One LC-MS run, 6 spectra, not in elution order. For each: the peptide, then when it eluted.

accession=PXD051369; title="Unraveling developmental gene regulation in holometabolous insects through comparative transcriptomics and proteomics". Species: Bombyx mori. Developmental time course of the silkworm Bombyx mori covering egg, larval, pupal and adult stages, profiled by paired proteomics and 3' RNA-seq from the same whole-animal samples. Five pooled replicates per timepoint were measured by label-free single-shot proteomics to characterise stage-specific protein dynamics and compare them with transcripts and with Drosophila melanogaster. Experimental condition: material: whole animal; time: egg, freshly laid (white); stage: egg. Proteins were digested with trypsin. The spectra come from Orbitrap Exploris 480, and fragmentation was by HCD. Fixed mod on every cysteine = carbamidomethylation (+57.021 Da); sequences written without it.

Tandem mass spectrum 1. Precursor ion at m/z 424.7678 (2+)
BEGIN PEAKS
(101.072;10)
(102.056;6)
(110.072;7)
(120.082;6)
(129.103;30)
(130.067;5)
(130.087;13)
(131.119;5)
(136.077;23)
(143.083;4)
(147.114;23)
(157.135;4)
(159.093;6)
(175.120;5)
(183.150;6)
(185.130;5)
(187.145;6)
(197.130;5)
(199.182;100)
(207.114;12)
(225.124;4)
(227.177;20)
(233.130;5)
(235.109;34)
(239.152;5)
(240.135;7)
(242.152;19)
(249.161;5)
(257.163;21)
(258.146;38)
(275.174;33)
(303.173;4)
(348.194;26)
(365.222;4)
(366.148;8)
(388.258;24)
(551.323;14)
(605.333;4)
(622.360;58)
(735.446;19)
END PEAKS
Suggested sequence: IIAYIQK
Estimated probability: 99%
Fragment annotation:
BEGIN PEAKS
(101.072;10) [imm. Q]
(102.056;6) [?]
(110.072;7) [?]
(120.082;6) [?]
(129.103;30) [y1-H2O]
(130.067;5) [?]
(130.087;13) [y1-NH3]
(131.119;5) [?]
(136.077;23) [imm. Y]
(143.083;4) [?]
(147.114;23) [y1]
(157.135;4) [IA-CO internal]
(159.093;6) [?]
(175.120;5) [?]
(183.150;6) [?]
(185.130;5) [IA internal]
(187.145;6) [?]
(197.130;5) [?]
(199.182;100) [a2]
(207.114;12) [AY-CO internal]
(225.124;4) [?]
(227.177;20) [b2]
(233.130;5) [?]
(235.109;34) [AY internal]
(239.152;5) [?]
(240.135;7) [?]
(242.152;19) [IQ internal]
(249.161;5) [?]
(257.163;21) [y2-H2O]
(258.146;38) [y2-NH3]
(275.174;33) [y2]
(303.173;4) [y5-NH3++]
(348.194;26) [IAY internal]
(365.222;4) [?]
(366.148;8) [?]
(388.258;24) [y3]
(551.323;14) [y4]
(605.333;4) [y5-NH3]
(622.360;58) [y5]
(735.446;19) [y6]
END PEAKS
Eluted at 54.9 min

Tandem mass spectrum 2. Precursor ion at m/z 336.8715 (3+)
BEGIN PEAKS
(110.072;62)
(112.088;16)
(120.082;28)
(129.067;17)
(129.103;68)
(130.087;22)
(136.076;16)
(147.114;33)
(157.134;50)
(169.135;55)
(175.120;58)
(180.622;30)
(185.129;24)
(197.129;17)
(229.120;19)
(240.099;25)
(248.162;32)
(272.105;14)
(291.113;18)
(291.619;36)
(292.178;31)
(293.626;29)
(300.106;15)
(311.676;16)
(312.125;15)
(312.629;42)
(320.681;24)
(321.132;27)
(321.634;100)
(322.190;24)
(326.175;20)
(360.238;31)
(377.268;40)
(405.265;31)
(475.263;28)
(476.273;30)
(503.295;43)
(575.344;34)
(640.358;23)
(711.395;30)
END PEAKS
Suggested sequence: IALAHTNLR
Estimated probability: 99%
Fragment annotation:
BEGIN PEAKS
(110.072;62) [imm. H]
(112.088;16) [imm. R-NH3]
(120.082;28) [?]
(129.067;17) [?]
(129.103;68) [?]
(130.087;22) [?]
(136.076;16) [?]
(147.114;33) [?]
(157.134;50) [a2]
(169.135;55) [?]
(175.120;58) [y1]
(180.622;30) [?]
(185.129;24) [b2]
(197.129;17) [?]
(229.120;19) [?]
(240.099;25) [?]
(248.162;32) [?]
(272.105;14) [?]
(291.113;18) [?]
(291.619;36) [?]
(292.178;31) [?]
(293.626;29) [?]
(300.106;15) [?]
(311.676;16) [y5-H2O++]
(312.125;15) [?]
(312.629;42) [?]
(320.681;24) [y5++]
(321.132;27) [?]
(321.634;100) [?]
(322.190;24) [LAH internal]
(326.175;20) [?]
(360.238;31) [?]
(377.268;40) [?]
(405.265;31) [?]
(475.263;28) [?]
(476.273;30) [?]
(503.295;43) [y4]
(575.344;34) [?]
(640.358;23) [y5]
(711.395;30) [y6]
END PEAKS
Eluted at 46.6 min

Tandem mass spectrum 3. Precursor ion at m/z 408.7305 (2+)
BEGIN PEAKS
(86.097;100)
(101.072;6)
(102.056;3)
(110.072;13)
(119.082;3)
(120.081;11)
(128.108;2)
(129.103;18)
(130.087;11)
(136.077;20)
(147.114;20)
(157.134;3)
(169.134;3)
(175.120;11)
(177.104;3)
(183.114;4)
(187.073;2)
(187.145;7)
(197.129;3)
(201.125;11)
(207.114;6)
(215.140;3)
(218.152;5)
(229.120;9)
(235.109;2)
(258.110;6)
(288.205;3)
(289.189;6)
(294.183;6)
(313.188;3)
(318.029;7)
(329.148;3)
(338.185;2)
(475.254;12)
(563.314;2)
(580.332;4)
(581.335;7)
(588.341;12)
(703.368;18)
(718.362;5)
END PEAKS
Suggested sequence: IDIGEAAK
Estimated probability: 99%
Fragment annotation:
BEGIN PEAKS
(86.097;100) [imm. L/I]
(101.072;6) [?]
(102.056;3) [imm. E]
(110.072;13) [?]
(119.082;3) [?]
(120.081;11) [?]
(128.108;2) [?]
(129.103;18) [y1-H2O]
(130.087;11) [y1-NH3]
(136.077;20) [?]
(147.114;20) [y1]
(157.134;3) [?]
(169.134;3) [?]
(175.120;11) [?]
(177.104;3) [?]
(183.114;4) [?]
(187.073;2) [GE internal]
(187.145;7) [?]
(197.129;3) [?]
(201.125;11) [a2]
(207.114;6) [?]
(215.140;3) [?]
(218.152;5) [y2]
(229.120;9) [b2]
(235.109;2) [?]
(258.110;6) [GEA internal]
(288.205;3) [?]
(289.189;6) [y3]
(294.183;6) [?]
(313.188;3) [?]
(318.029;7) [?]
(329.148;3) [GEAA internal]
(338.185;2) [?]
(475.254;12) [y5]
(563.314;2) [?]
(580.332;4) [?]
(581.335;7) [?]
(588.341;12) [y6]
(703.368;18) [y7]
(718.362;5) [?]
END PEAKS
Eluted at 45.0 min

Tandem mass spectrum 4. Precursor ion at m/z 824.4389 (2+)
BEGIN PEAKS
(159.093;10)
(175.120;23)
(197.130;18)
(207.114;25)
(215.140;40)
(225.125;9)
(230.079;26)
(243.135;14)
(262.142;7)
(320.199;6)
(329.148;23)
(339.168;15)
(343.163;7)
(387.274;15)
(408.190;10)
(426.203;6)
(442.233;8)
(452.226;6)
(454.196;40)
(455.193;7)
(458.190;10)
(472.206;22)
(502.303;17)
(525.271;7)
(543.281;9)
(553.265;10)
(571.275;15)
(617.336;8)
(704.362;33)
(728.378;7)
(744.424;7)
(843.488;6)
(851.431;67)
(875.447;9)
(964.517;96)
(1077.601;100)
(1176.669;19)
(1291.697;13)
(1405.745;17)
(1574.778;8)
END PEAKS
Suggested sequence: EINDVILFSDDVIR
Estimated probability: 99%
Fragment annotation:
BEGIN PEAKS
(159.093;10) [?]
(175.120;23) [y1]
(197.130;18) [?]
(207.114;25) [?]
(215.140;40) [a2]
(225.125;9) [b2-H2O]
(230.079;26) [ND internal]
(243.135;14) [b2]
(262.142;7) [?]
(320.199;6) [?]
(329.148;23) [NDV internal]
(339.168;15) [b3-H2O]
(343.163;7) [IND internal]
(387.274;15) [y3]
(408.190;10) [?]
(426.203;6) [?]
(442.233;8) [INDV internal]
(452.226;6) [?]
(454.196;40) [b4-H2O]
(455.193;7) [?]
(458.190;10) [?]
(472.206;22) [b4]
(502.303;17) [y4]
(525.271;7) [?]
(543.281;9) [a5]
(553.265;10) [b5-H2O]
(571.275;15) [b5]
(617.336;8) [?]
(704.362;33) [y6]
(728.378;7) [?]
(744.424;7) [?]
(843.488;6) [?]
(851.431;67) [y7]
(875.447;9) [?]
(964.517;96) [y8]
(1077.601;100) [y9]
(1176.669;19) [y10]
(1291.697;13) [y11]
(1405.745;17) [y12]
(1574.778;8) [?]
END PEAKS
Eluted at 111.6 min

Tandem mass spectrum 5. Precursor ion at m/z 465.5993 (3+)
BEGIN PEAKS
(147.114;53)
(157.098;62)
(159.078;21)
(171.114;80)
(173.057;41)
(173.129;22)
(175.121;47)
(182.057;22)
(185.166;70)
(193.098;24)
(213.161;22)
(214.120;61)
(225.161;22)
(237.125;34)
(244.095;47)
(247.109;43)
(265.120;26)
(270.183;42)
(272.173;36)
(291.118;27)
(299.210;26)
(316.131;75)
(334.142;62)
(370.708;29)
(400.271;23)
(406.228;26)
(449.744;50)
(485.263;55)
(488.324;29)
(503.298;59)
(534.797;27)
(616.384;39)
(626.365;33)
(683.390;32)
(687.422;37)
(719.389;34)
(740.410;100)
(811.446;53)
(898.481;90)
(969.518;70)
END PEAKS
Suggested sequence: GVGLVASAGGPEKPR
Estimated probability: 99%
Fragment annotation:
BEGIN PEAKS
(147.114;53) [?]
(157.098;62) [b2]
(159.078;21) [AS internal]
(171.114;80) [GL internal]
(173.057;41) [?]
(173.129;22) [?]
(175.121;47) [y1]
(182.057;22) [?]
(185.166;70) [LV-CO internal]
(193.098;24) [?]
(213.161;22) [LV internal]
(214.120;61) [b3]
(225.161;22) [?]
(237.125;34) [?]
(244.095;47) [?]
(247.109;43) [?]
(265.120;26) [?]
(270.183;42) [VGL internal]
(272.173;36) [y2]
(291.118;27) [?]
(299.210;26) [?]
(316.131;75) [?]
(334.142;62) [?]
(370.708;29) [y7++]
(400.271;23) [y3]
(406.228;26) [y8++]
(449.744;50) [y9++]
(485.263;55) [y10++]
(488.324;29) [?]
(503.298;59) [?]
(534.797;27) [y11++]
(616.384;39) [?]
(626.365;33) [y5]
(683.390;32) [y6]
(687.422;37) [?]
(719.389;34) [?]
(740.410;100) [y7]
(811.446;53) [y8]
(898.481;90) [y9]
(969.518;70) [y10]
END PEAKS
Eluted at 48.9 min

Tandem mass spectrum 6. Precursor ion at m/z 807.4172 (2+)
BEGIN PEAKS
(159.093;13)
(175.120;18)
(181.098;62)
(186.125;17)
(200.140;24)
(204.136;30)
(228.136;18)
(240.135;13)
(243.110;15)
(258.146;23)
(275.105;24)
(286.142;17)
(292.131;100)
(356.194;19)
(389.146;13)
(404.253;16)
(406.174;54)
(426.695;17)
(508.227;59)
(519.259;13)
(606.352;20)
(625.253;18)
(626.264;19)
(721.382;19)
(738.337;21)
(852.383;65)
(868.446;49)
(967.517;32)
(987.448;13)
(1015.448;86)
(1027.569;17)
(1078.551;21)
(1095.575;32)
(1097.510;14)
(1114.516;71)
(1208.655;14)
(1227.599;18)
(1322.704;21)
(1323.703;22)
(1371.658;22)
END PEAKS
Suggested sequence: YQNIQVFDTTSLGK
Estimated probability: 99%
Fragment annotation:
BEGIN PEAKS
(159.093;13) [?]
(175.120;18) [?]
(181.098;62) [?]
(186.125;17) [y2-H2O]
(200.140;24) [?]
(204.136;30) [y2]
(228.136;18) [?]
(240.135;13) [SLG-H2O internal]
(243.110;15) [?]
(258.146;23) [SLG internal]
(275.105;24) [b2-NH3]
(286.142;17) [?]
(292.131;100) [b2]
(356.194;19) [QNI internal]
(389.146;13) [b3-NH3]
(404.253;16) [y4]
(406.174;54) [b3]
(426.695;17) [?]
(508.227;59) [?]
(519.259;13) [b4]
(606.352;20) [y6]
(625.253;18) [?]
(626.264;19) [?]
(721.382;19) [y7]
(738.337;21) [?]
(852.383;65) [?]
(868.446;49) [y8]
(967.517;32) [y9]
(987.448;13) [?]
(1015.448;86) [?]
(1027.569;17) [?]
(1078.551;21) [y10-NH3]
(1095.575;32) [y10]
(1097.510;14) [?]
(1114.516;71) [?]
(1208.655;14) [y11]
(1227.599;18) [?]
(1322.704;21) [y12]
(1323.703;22) [y12 isotope]
(1371.658;22) [?]
END PEAKS
Eluted at 87.8 min